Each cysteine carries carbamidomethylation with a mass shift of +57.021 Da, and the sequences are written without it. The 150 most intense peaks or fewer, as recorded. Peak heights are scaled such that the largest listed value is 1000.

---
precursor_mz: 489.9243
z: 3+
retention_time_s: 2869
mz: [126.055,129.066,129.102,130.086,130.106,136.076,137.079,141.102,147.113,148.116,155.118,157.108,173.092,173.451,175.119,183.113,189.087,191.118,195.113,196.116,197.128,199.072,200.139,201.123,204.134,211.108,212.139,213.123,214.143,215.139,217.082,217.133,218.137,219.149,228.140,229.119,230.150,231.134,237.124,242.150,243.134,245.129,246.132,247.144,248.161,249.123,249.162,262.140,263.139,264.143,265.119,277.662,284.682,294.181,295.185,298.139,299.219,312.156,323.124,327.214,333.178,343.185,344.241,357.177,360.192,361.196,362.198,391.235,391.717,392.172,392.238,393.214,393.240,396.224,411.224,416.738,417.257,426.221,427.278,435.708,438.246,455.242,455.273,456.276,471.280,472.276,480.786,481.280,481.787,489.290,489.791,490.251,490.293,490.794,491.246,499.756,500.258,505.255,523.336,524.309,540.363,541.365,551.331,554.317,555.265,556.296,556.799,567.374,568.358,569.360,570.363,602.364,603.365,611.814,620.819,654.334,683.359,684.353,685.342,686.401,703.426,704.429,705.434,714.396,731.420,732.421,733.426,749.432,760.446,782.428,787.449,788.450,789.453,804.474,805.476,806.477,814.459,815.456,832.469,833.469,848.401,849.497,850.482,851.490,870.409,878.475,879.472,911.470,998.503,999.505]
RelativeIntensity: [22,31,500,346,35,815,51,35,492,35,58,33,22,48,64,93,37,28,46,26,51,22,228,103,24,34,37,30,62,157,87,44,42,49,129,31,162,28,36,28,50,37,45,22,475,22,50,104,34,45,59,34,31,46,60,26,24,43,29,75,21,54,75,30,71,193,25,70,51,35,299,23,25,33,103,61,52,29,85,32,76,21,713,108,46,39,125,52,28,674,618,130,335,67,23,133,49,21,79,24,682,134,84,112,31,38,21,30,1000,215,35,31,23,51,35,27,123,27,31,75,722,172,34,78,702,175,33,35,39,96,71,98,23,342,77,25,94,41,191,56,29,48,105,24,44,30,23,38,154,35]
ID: NLEISEVEHNRK [99%]
PTMs: none | Calculated mass: 1466.7478 Da | Explained intensity: 16% | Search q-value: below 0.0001 | From protein: Peptidase, M23 family (HMPREF0397_1428, D5RDZ3) | Residues: 108-119 | Protein's organism: Fusobacterium nucleatum | Measured neutral mass: 1466.751 Da | Residues whose order the peaks leave open: N1-L2, N10-R11
Fragment assignments:
| m/z | ion |
|---|---|
| 147.113 | y1 |
| 417.257 | y3 |
| 554.317 | y4 |
| 277.662 | y4++ |
| 683.359 | y5 |
| 782.428 | y6 |
| 391.717 | y6++ |
| 911.470 | y7 |
| 998.503 | y8 |
| 499.756 | y8++ |
| 556.296 | y9++ |
| 620.819 | y10++ |
| 357.177 | b3 |
| 129.102 | y1-H2O |
| 130.086 | y1-NH3 |
| 333.178 | y5-H2O++ |
| 611.814 | y10-H2O++ |
| 211.108 | b2-NH3 |
| 200.139 | a2 |
| 130.106 | y1-H2O isotope |
| 148.116 | y1 isotope |
| 500.258 | y8++ isotope |
| 556.799 | y9++ isotope |
| 999.505 | y8 isotope |
Probable second peptide in the scan: RGLQLYTK/2 at m/z 489.79, with y2 248.161, b3 327.214, y3 411.224, b4 455.273, y4 524.309, b5 568.358, b6 731.420, b7 832.469

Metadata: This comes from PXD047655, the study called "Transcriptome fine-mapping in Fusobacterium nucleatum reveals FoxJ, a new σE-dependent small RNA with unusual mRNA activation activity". The biological material was derived from Fusobacterium nucleatum subsp. nucleatum ATCC 23726. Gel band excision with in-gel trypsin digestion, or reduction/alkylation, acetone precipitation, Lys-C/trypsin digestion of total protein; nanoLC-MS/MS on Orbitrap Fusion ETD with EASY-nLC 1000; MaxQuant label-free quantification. Conditions of this sample: strain: ATCC 23726; material: cells; genome: NZ_CP028109.1. Digestion: trypsin. The peptide ions were fragmented by HCD; the mass spectrometer was Orbitrap Fusion.